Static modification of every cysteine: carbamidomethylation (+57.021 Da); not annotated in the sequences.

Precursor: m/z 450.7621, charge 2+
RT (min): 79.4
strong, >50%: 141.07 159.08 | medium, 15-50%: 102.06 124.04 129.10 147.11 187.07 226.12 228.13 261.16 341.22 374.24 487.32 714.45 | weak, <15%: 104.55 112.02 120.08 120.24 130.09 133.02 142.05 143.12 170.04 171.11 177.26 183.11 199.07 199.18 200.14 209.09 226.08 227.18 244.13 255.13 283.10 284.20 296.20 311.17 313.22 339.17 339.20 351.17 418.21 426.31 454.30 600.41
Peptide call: GEGGILLNK
P(correct): 0.99
Other contenders: none in contention
Formula: C39H69N11O13; Theoretical neutral mass: 899.5076 Da; Matched intensity: 70%; Cleavages seen: 6 of 8; Protein: Succinate dehydrogenase flavoprotein subunit (sdhA, A0ABR4RIV5); Location: 264-272; Species: Bordetella bronchiseptica; Order not fixed by the main ion series: G1-E2
Labelled peaks:
147.11,y1
261.16,y2
374.24,y3
487.32,y4
600.41,y5
714.45,y7
187.07,b2
129.10,y1-H2O
130.09,y1-NH3
244.13,y2-NH3
226.08,b3-H2O
283.10,b4-H2O
159.08,a2
143.12,internal-GI-CO
171.11,internal-GI
199.18,internal-IL-CO
200.14,internal-LN-CO
227.18,internal-IL
228.13,internal-LN
284.20,internal-GIL
341.22,internal-LLN
454.30,internal-ILLN
102.06,immonium E

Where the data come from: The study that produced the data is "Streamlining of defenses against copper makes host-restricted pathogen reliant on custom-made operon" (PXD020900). Sample origin: Bordetella bronchiseptica. Experimental condition: material: cells; medium: Stainer-Scholte medium. Proteins were proteolysed with trypsin. Spectrometer: Q Exactive.